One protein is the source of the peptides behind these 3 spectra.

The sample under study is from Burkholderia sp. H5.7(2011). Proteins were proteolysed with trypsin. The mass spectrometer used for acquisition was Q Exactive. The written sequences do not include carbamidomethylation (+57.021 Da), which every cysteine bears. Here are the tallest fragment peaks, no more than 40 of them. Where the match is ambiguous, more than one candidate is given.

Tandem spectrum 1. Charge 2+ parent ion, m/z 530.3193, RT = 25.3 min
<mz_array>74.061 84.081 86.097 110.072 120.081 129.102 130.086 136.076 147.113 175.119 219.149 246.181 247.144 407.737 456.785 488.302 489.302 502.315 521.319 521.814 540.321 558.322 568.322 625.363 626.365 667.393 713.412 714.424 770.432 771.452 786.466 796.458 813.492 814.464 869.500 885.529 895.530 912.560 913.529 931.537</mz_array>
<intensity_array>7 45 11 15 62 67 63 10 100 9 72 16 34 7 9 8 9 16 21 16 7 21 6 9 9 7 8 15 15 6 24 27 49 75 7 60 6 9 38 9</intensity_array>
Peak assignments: 147.113: y1, 814.464: b8, 219.149: a2, 129.102: y1-18, 130.086: y1-17, 120.081: immonium F, 885.529: a9, 813.492: y8, 84.081: immonium K-17, 913.529: b9, 247.144: b2, 796.458: b8-18, 786.466: a8, 558.322: y6, 521.319: parent-18^2+, 521.814: parent-17^2+, 246.181: y2, 502.315: b4, 714.424: y7, 912.560: y9, 456.785: y9^2+, 713.412: b7, 407.737: b8^2+, 540.321: y6-18, 74.061: immonium T
Putative IDs:
- FVVRPGGTVK, 99%

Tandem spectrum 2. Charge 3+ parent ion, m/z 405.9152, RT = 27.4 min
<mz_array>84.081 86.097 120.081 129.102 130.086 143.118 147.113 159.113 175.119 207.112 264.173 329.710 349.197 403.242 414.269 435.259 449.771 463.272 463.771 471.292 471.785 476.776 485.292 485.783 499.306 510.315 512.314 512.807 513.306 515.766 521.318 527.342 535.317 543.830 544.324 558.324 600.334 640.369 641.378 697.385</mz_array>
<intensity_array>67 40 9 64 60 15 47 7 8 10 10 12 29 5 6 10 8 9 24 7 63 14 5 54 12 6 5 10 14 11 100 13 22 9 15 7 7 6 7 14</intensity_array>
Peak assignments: 521.318: y10-18^2+, 84.081: immonium K-17, 129.102: y1-18, 130.086: y1-17, 485.783: b9^2+, 147.113: y1, 535.317: b10^2+, 476.776: b9-18^2+, 329.710: b5^2+, 435.259: b8^2+, 120.081: immonium F, 558.324: y6, 403.242: b3, 485.292: b4-17
Putative IDs:
- RFVVRPGGTVK, 99%

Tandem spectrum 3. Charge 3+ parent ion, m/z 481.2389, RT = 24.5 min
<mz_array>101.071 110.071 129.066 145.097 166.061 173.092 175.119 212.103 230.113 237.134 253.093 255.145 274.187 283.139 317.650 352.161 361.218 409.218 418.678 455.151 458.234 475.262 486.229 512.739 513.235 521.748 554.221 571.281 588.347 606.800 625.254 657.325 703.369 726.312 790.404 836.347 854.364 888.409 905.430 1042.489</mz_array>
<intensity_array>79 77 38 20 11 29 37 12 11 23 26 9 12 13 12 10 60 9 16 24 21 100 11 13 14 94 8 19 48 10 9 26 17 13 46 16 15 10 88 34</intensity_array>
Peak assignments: 475.262: y4, 521.748: y9^2+, 905.430: y8, 101.071: a2, 110.071: immonium H, 361.218: y3, 588.347: y5, 790.404: y7, 129.066: b2, 175.119: y1, 1042.489: y9, 173.092: AT internal, 657.325: y12^2+, 253.093: HD internal, 455.151: HDSD internal, 237.134: VH internal, 458.234: y4-17, 145.097: AT-28 internal, 571.281: y10^2+, 703.369: y6, 418.678: b9-18^2+, 836.347: b9-18, 854.364: b9, 513.235: y9-17^2+, 512.739: y9-18^2+, 283.139: b4-18, 274.187: y2, 317.650: b7-18^2+, 212.103: b3-18, 230.113: b3, 888.409: y8-17, 606.800: y11^2+, 352.161: VHD internal, 409.218: TAVH internal
Putative IDs:
- GATAVHDSDLNSVR, 99%

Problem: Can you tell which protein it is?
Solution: Large ribosomal subunit protein bL35 (rpmI, A0A081VDL0, Burkholderia cepacia).

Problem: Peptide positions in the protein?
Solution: RFVVRPGGTVK (13-23), FVVRPGGTVK (14-23), GATAVHDSDLNSVR (46-59).

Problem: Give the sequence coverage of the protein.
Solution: 25 of 65 residues, which is 38%.